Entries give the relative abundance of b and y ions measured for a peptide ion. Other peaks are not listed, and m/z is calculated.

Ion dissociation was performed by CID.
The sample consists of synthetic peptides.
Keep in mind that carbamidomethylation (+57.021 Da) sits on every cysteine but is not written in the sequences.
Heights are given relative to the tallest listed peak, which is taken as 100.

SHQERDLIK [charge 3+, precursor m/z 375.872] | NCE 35
```text
130.602 16 (y2^2+)
147.113 20 (y1)
225.098 39 (b2)
260.197 3 (y2)
319.654 5 (b5^2+)
322.708 5 (y5^2+)
353.157 5 (b3)
387.229 9 (y6^2+)
433.709 100 (b7^2+)
451.259 62 (y7^2+)
482.199 7 (b4)
488.308 4 (y4)
490.251 43 (b8^2+)
519.788 19 (y8^2+)
753.327 2 (b6)
773.452 2 (y6)
866.411 13 (b7)
```

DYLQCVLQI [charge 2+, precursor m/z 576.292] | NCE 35
```text
260.160 27 (y2)
279.098 20 (b2)
373.245 73 (y3)
392.182 13 (b3)
472.313 20 (y4)
520.240 67 (b4)
632.344 47 (y5)
680.271 13 (b5)
760.402 20 (y6)
779.339 100 (b6)
873.486 7 (y7)
892.423 60 (b7)
1020.482 73 (b8)
```

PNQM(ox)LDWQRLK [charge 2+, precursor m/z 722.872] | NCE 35
```text
212.103 3 (b2)
260.197 3 (y2)
340.162 12 (b3)
416.298 13 (y3)
423.235 5 (y6^2+)
487.197 10 (b4)
544.357 15 (y4)
553.295 3 (y8^2+)
593.277 39 (b9^2+)
600.281 10 (b5)
617.324 22 (y9^2+)
649.819 22 (b10^2+)
674.346 16 (y10^2+)
715.308 54 (b6)
730.436 100 (y5)
845.463 26 (y6)
901.387 4 (b7)
958.547 16 (y7)
1029.446 5 (b8)
1105.582 10 (y8)
1185.547 10 (b9)
1233.641 5 (y9)
1298.631 5 (b10)
```